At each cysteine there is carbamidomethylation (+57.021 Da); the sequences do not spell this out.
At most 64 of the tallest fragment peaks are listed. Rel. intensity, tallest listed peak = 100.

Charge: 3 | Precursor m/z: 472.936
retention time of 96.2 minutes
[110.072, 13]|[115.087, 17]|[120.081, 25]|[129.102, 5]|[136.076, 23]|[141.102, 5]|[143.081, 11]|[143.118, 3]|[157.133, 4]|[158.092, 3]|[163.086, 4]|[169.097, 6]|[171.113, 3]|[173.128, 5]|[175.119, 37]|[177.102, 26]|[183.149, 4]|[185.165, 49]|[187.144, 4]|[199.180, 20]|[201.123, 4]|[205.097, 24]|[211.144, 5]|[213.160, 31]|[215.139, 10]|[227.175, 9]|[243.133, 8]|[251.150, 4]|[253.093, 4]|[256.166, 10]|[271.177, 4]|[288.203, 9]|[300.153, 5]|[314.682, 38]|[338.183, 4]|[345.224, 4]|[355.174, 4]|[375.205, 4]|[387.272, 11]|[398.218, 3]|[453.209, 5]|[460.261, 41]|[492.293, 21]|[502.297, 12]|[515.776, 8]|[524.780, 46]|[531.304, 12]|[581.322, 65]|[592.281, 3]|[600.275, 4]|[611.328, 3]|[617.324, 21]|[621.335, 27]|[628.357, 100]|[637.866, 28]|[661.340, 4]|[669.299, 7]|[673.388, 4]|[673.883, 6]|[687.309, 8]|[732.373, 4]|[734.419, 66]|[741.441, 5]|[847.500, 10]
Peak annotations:
- y1, 175.119
- y6 2+, 375.205
- y8 2+, 460.261
- y9 2+, 524.780
- y10 2+, 581.322
- y11 2+, 637.866
- y12 2+, 673.388
- b2, 143.081
- b3, 256.166
- y1-NH3, 158.092
- y5-NH3, 661.340
- y6-NH3, 732.373
- y9-H2O 2+, 515.776
- a2, 115.087
- internal LEG, 300.153
- F immonium, 120.081
Candidates:
1) AAILEGLAAEFRR (firm)
Modifications: none; Molecular formula: C63H105N19O18; Monoisotopic mass: 1415.7885 Da; Intensity explained: 32%; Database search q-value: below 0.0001; Order not fixed by the main ion series: G6-L7, A8-R12
Probably mixed in: VLLEFGLR (2+), giving b2 213.160, y2 288.203, y3 345.224, y4 492.293, y5 621.335, y6 734.419, y7 847.500

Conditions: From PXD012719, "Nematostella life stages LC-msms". Organism: Nematostella vectensis. Proteolytic enzyme: trypsin. Spectra from Q Exactive, fragmentation method HCD.